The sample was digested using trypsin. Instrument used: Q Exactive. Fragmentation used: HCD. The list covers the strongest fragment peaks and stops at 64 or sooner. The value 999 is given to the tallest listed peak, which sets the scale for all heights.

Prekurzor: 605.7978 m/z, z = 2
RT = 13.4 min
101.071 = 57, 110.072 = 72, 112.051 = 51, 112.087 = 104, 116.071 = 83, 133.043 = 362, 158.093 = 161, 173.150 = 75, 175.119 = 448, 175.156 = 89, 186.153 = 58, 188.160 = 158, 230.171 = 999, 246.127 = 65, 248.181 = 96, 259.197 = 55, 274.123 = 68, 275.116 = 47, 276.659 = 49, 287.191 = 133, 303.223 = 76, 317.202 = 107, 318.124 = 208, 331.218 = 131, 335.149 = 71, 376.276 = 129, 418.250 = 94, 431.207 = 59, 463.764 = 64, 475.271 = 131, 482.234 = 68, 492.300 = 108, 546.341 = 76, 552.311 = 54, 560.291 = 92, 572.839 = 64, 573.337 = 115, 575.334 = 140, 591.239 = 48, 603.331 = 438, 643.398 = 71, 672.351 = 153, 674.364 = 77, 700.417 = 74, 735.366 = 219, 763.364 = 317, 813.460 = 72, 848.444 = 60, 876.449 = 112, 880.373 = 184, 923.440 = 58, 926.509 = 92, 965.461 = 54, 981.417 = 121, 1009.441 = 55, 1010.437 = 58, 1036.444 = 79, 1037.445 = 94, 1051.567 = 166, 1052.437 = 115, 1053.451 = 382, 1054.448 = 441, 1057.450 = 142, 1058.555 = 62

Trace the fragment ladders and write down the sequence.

The neutral mass calculated from the precursor m/z 605.7978 and charge 2+ is 1209.581 Da.

We read the y series from the C-terminus, starting from water plus a proton (19.018):
y1 175.119: +156.101 = R
y2 335.149: +160.030 = C(+57.02)
y ion 880.373: +545.224 = a gap, left open
From the final y ion to the whole peptide (MH+): 330.22 = T with the terminal +229.16

The b series goes from the N-terminus, and its starting value is a proton (1.007):
b1 331.218: +330.211 = T with the terminal +229.16
b2 418.250: +87.032 = S
b3 475.271: +57.021 = G
b4 603.331: +128.060 = Q
b5 763.364: +160.033 = C(+57.02)
b6 876.449: +113.085 = L/I
Difference between MH+ less water and the last b ion: 316.13 = a mass that would fit C(+57.02) + R

Peptide: [+229.1629]-TSGQC[+57.0215]LC[+57.0215]R | calculated mass: 1209.580 Da. The masses do not tell L from I, so that choice is not read from the ladders.

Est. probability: 99%
Ion assignments:
mz,ion
230.171,whole tag
175.119,y1
603.331,b4
133.043,C(cam) immonium
763.364,b5
735.366,a5
318.124,y2-NH3
880.373,y7
158.093,y1-NH3
575.334,a4
475.271,b3
331.218,b1
876.449,b6
112.087,R-NH3 immonium
418.250,b2
303.223,a1
335.149,y2
431.207,y3-NH3
101.071,Q immonium
591.239,y4-NH3